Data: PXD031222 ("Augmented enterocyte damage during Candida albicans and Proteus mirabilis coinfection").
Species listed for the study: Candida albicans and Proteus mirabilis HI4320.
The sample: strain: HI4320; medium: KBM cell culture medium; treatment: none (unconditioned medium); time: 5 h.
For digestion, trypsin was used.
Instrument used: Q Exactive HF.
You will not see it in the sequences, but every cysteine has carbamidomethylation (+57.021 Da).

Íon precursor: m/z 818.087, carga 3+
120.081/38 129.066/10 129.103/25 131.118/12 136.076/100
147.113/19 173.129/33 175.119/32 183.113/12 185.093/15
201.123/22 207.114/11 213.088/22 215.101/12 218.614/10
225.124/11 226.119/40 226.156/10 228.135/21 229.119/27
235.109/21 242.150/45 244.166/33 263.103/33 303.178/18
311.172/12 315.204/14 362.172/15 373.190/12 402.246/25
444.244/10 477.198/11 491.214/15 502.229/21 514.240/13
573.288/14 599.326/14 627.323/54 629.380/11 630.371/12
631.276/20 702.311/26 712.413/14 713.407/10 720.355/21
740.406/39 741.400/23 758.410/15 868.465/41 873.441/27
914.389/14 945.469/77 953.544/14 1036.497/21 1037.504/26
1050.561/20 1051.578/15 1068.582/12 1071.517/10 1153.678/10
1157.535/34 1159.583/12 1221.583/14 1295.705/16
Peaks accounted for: y1 +K = 147.113, y2 +P = 244.166, y3 +A = 315.204, y4 +E = 444.244, y5 +E = 573.288, y6 +F = 720.355, y8 +PQ = 945.469, y10 +PD = 1157.535, b5 = 514.240, b6 +I = 627.323, b7 +L = 740.406, b8 +Q = 868.465, b10 +LS = 1068.582, b12 +LN = 1295.705, y1-H2O = 129.103, y2-H2O = 226.156, b10-H2O = 1050.561, a6 = 599.326, a7 = 712.413, internal PQF = 373.190, internal FEEA = 477.198, internal PQFE = 502.229, internal PQFEE = 631.276, internal PQFEEA = 702.311, F immonium = 120.081
Rank 1: GRNEGILQLSLNPDPQFEEAPK (confident, 99%)
Modifications: none | Formula: C107H170N30O36 | Calculated mass: 2451.2394 Da | Matched intensity: 43% | Protein's organism: Proteus mirabilis | Stretches of unproven order: G1-G5, L9-S10, L11-N12, P13-D14, P15-Q16